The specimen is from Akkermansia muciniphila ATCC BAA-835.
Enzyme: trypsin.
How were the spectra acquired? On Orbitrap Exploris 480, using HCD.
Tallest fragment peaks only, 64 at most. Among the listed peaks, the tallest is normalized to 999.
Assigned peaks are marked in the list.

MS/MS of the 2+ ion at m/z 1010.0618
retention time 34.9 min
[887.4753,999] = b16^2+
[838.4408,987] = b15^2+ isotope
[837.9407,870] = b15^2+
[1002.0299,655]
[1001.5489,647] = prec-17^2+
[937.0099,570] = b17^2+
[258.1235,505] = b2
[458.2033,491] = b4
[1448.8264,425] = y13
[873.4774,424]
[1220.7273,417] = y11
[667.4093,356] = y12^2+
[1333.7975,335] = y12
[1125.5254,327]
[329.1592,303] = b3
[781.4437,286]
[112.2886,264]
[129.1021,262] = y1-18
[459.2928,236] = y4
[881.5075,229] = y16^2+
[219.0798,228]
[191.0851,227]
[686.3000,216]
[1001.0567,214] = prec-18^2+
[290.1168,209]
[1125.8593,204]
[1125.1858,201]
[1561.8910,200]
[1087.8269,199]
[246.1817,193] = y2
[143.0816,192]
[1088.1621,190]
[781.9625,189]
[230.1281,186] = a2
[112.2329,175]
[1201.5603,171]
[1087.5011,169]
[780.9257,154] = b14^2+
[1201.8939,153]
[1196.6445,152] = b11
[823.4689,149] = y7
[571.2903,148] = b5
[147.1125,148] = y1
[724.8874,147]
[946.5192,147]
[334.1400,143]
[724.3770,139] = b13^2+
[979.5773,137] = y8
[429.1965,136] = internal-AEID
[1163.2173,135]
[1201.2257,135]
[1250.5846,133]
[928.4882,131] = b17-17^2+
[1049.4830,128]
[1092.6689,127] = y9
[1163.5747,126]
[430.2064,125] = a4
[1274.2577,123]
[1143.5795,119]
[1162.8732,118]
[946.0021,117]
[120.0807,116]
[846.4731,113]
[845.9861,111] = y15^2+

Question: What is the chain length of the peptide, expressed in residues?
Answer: The peptide has 18 residues.

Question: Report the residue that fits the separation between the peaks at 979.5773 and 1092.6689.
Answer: Taking the difference yields 113.0916, in agreement with leucine or isoleucine (L/I), residue mass 113.0841.

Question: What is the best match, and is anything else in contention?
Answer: AWAEIDLGAIRHNLNVVK, probability 99%

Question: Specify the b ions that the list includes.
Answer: b2, b3, b4, b5, b11, b13, b14, b15, b16 and b17.

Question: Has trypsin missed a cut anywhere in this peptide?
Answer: 1, on the C-terminal side of R11.

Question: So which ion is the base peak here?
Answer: The m/z 887.4753 peak is b16^2+, meaning the first 16 residues (AWAEIDLGAIRHNLNV), charge 2+.

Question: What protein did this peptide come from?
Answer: Alanine racemase (Amuc_2011, B2UP50), residues 9 to 26.